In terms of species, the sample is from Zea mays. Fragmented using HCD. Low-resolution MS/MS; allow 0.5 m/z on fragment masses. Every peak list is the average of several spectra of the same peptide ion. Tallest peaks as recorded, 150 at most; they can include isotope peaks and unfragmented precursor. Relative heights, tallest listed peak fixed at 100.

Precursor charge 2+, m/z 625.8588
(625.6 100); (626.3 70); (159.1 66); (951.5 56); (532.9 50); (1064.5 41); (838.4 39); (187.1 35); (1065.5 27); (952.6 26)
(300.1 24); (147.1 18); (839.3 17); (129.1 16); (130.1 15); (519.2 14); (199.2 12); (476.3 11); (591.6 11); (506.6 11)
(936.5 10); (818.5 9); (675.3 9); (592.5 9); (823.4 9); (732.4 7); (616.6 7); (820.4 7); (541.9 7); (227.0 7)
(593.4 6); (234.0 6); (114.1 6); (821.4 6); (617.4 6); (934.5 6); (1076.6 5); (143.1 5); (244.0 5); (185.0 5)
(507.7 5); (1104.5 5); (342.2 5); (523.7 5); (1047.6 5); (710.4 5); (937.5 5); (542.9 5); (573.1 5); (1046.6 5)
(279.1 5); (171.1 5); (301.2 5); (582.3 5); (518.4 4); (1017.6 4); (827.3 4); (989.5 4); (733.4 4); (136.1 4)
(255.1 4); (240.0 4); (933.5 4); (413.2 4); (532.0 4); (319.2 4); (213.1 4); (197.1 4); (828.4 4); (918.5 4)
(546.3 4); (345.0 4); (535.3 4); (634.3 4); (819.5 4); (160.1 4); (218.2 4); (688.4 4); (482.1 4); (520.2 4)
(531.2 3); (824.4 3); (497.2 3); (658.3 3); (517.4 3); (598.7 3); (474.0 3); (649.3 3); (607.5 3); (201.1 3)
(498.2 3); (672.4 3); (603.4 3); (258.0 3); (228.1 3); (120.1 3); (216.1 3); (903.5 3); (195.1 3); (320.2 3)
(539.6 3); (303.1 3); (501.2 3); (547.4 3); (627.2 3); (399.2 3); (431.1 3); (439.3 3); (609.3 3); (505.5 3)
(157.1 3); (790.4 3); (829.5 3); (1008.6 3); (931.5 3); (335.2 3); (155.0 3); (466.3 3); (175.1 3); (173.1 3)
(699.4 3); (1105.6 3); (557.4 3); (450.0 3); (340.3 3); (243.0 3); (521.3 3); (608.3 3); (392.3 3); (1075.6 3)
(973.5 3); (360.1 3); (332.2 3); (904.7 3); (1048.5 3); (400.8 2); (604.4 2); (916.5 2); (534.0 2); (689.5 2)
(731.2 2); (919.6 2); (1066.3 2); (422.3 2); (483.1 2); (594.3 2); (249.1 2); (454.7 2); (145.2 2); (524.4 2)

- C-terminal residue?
  Lysine, K.

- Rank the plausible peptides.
  SVILYRPSTSK, 0.99

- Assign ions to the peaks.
  129.1 y1-18, 147.1 y1, 159.1 a2, 187.1 b2, 234.0 y2, 300.1 b3, 335.2 y3, 413.2 b4, 476.3 y8^2, 501.2 y5-18, 519.2 y5, 520.2 y5 13C, 532.9 y9^2, 658.3 y6-17, 675.3 y6, 732.4 b6, 733.4 b6 13C, 820.4 y7-18, 838.4 y7, 839.3 y7 13C, 916.5 b8, 934.5 y8-17, 951.5 y8, 952.6 y8 13C, 1017.6 b9, 1047.6 y9-17, 1048.5 y9-17 13C, 1064.5 y9, 1065.5 y9 13C, 1076.6 a10, 1104.5 b10, 1105.6 b10 13C